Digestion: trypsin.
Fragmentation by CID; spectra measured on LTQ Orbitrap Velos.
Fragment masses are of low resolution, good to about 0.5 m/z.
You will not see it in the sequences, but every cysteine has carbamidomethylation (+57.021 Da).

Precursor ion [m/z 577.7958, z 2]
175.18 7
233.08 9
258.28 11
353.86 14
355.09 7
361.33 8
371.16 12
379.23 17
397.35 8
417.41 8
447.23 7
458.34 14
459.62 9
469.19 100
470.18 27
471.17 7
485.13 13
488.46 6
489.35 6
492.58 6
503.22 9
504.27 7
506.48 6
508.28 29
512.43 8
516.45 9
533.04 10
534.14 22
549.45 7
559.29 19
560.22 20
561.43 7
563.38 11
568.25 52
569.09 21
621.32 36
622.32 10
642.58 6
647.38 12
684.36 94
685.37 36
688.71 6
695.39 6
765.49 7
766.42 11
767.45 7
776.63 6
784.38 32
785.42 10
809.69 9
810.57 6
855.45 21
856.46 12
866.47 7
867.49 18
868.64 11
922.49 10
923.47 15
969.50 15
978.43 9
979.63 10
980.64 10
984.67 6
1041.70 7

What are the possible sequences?
* LGEAYIEGFR, 99%

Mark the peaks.
175.18 (y1), 361.33 (y3-18), 371.16 (b4), 379.23 (y3), 508.28 (y4), 534.14 (b5), 621.32 (y5), 622.32 (y5 13C), 647.38 (b6), 766.42 (y6-18), 784.38 (y6), 785.42 (y6 13C), 855.45 (y7), 856.46 (y7 13C)

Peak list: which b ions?
b4, b5 and b6.

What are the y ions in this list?
y1, y3, y4, y5, y6 and y7.

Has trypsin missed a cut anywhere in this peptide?
No.